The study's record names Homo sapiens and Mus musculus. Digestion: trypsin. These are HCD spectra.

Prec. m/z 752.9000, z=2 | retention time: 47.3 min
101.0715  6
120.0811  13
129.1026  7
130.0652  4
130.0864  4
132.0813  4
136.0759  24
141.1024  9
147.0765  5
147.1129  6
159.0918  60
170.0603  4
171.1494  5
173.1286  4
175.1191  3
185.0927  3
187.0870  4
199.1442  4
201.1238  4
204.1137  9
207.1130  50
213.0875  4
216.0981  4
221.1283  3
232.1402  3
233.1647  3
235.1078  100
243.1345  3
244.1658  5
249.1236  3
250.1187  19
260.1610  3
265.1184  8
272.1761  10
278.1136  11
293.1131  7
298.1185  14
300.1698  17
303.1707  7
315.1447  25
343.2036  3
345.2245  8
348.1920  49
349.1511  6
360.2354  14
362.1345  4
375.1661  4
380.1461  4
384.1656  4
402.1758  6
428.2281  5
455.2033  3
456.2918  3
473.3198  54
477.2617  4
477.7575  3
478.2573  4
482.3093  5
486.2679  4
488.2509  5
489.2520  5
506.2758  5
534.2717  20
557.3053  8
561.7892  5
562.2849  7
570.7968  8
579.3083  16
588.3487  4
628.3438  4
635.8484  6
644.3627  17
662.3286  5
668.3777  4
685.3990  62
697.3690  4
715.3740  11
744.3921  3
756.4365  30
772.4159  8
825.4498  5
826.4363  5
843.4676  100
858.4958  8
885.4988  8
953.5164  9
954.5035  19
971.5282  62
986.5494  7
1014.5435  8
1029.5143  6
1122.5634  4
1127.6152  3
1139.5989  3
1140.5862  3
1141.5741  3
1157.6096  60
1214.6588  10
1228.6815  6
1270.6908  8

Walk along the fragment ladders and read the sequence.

Converting the precursor at m/z 752.9000 (2+) to neutral mass gives 1503.785 Da.

The y series goes from the C-terminus, and its starting value is water plus a proton (19.018):
y1 147.1129: +128.0951 = K
y3 360.2354: +213.1225 = possibly G + R, or N + V (order not shown)
y4 473.3198: +113.0844 = L/I
y5 588.3487: +115.0289 = D
y6 685.3990: +97.0503 = P
y7 756.4365: +71.0375 = A
y8 843.4676: +87.0311 = S
y9 971.5282: +128.0606 = Q
y10 1157.6096: +186.0814 = W
y11 1270.6908: +113.0812 = L/I
What is left from the last y ion to MH+: 234.10 = possibly A + Y, or F + S, or H + P (order not shown)

b ladder (N-terminus first), start = proton (1.007):
b2 235.1078: +234.1005 = possibly A + Y, or F + S, or H + P (order not shown)
b3 348.1920: +113.0842 = L/I
b4 534.2717: +186.0797 = W
b5 662.3286: +128.0569 = Q

Partial sequence: <234.1005>LWQSAPDL<213.1225>K. Any L could be I.

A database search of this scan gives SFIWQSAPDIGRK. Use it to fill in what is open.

SF accounts for the 234.1005 gap (calc. 234.100).
GR accounts for the 213.1225 gap (calc. 213.123).
Whole peptide: calculated 1503.783 Da, measured 1503.785.

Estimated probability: 0.99
Peak identities: imm(Q) = 101.0715, imm(F) = 120.0811, y1-H2O+ = 129.1026, y1-NH3+ = 130.0864, y1+ = 147.1129, imm(W) = 159.0918, int. PD-CO = 185.0927, a2+ = 207.1130, int. PD = 213.0875, int. QS = 216.0981, b2+ = 235.1078, int. IW-CO = 272.1761, int. IW = 300.1698, int. WQ = 315.1447, y6++ = 343.2036, b3+ = 348.1920, y3+ = 360.2354, int. WQS-H2O = 384.1656, int. WQS = 402.1758, int. IWQ = 428.2281, y4-NH3+ = 456.2918, y4+ = 473.3198, y9-H2O++ = 477.2617, y9-NH3++ = 477.7575, y9-NH3++ M+1 = 478.2573, y9++ = 486.2679, a4+ = 506.2758, b4+ = 534.2717, y10-NH3++ = 570.7968, y10++ = 579.3083, y5+ = 588.3487, y11++ = 635.8484, b5+ = 662.3286, y6-NH3+ = 668.3777, y6+ = 685.3990, precursor-NH3++ = 744.3921, y7+ = 756.4365, y8-NH3+ = 826.4363, y8+ = 843.4676, y9-H2O+ = 953.5164, y9-NH3+ = 954.5035, y9+ = 971.5282, y10-H2O+ = 1139.5989, y10-NH3+ = 1140.5862, y10+ = 1157.6096, y11+ = 1270.6908